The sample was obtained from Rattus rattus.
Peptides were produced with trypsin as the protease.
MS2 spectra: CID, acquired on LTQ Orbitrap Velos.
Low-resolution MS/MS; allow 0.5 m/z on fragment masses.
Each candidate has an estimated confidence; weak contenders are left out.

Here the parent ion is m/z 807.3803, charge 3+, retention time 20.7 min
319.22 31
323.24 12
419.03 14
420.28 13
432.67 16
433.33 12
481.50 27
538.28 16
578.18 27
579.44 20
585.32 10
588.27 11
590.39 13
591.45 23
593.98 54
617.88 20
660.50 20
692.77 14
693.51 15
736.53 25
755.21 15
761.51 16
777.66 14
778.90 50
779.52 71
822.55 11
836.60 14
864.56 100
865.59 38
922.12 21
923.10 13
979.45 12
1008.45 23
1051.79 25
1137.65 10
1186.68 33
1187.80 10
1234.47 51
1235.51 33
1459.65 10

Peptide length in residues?
Peptide length = 19 residues.

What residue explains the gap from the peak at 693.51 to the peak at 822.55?
The peaks are 129.04 apart, matching glutamate (E) with residue mass 129.04.

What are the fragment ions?
319.22 (y(3)); 578.18 (y(6)); 693.51 (y(7)); 822.55 (y(8)); 1008.45 (y(10)); 1234.47 (y(12)); 617.88 (y(12)^2); 1459.65 (y(14)); 778.90 (y(15)^2); 736.53 (b(3)); 432.67 (b(4)^2); 481.50 (b(5)^2); 1186.68 (b(7)); 593.98 (b(7)^2); 922.12 (b(13)^2); 1051.79 (b(16)^2); 590.39 (b(2)-H2O); 591.45 (b(2)-NH3); 433.33 (a(1)); 836.60 (a(4)); 864.56 (b(4) or b(12)^2); 1187.80 (b(7) M+1); 1235.51 (y(12) M+1)

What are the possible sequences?
[+304.2054]-RFQQPPQPEGEEDGSDGSR, probability 99%

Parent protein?
tRNA (cytosine(34)-C(5))-methyltransferase (Nsun2, D4A3S8, Rattus norvegicus), residues 34 to 52.

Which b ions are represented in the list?
b3, b4, b5, b7, b13 and b16.